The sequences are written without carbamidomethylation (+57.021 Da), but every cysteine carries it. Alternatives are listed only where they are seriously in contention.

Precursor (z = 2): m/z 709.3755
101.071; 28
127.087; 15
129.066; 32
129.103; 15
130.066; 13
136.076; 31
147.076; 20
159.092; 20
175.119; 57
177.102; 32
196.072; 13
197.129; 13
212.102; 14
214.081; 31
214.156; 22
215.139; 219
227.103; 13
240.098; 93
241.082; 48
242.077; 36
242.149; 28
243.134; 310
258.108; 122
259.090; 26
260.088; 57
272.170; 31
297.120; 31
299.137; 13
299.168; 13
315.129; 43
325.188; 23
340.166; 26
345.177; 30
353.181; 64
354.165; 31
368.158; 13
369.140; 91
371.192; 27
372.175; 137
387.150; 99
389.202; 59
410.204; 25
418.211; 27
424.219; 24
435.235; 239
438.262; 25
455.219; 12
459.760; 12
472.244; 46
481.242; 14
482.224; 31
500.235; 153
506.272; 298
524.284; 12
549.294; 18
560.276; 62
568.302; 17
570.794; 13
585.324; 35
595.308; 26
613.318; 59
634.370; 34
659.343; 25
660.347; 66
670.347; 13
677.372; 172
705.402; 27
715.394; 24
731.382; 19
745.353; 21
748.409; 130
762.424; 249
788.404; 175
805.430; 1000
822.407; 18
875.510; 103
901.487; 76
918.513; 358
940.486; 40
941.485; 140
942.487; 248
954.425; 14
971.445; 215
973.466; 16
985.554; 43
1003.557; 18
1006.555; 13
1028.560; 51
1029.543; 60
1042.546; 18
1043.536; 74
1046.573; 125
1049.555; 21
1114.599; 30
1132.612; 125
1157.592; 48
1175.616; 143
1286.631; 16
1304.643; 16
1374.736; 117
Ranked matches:
1. IEEQLGAK[Carbamyl]APYR	90%
Monoisotopic mass: 1416.7361 Da
Error: +0.2 ppm
Intensity explained: 64%
Backbone bonds with an ion: 9 of 11
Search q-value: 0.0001
Protein match: Enolase (eno, Q9HXZ5)
Taxon: Pseudomonas aeruginosa
Fragment matches: 101.071 = immonium Q, 129.066 = int(GA), 136.076 = immonium Y, 175.119 = y1, 214.156 = int(QL-CO), 215.139 = a2, 240.098 = int(EQ-H2O), 241.082 = int(EE-H2O), 242.149 = int(QL), 243.134 = b2, 258.108 = int(EQ), 259.090 = int(EE), 353.181 = int(EQL-H2O), 354.165 = b3-H2O, 369.140 = int(EEQ-H2O), 371.192 = int(EQL), 372.175 = b3, 387.150 = int(EEQ), 418.211 = y3-NH3, 435.235 = y3, 459.760 = y8++, 482.224 = b4-H2O, 500.235 = b4, 506.272 = y4, 585.324 = a5, 595.308 = b5-H2O, 613.318 = b5, 660.347 = y5-NH3, 677.372 = y5, 731.382 = y6-NH3, 748.409 = y6, 788.404 = y7-NH3, 805.430 = y7, 901.487 = y8-NH3, 918.513 = y8, 1029.543 = y9-NH3, 1046.573 = y9, 1175.616 = y10

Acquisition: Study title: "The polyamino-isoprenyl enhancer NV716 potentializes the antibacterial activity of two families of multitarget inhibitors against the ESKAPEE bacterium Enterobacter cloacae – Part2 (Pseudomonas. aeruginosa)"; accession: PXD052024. The biological material was derived from Pseudomonas aeruginosa BWHPSA046. Experimental condition: strain: PAO1; material: total cell lysate; extract: streptavidin enrichment of desthiobiotin-clicked proteins. Enzymatic digestion was performed using trypsin. The mass spectrometer used for acquisition was Q Exactive Plus. The software merged each recognised isotope cluster into one peak at charge 1.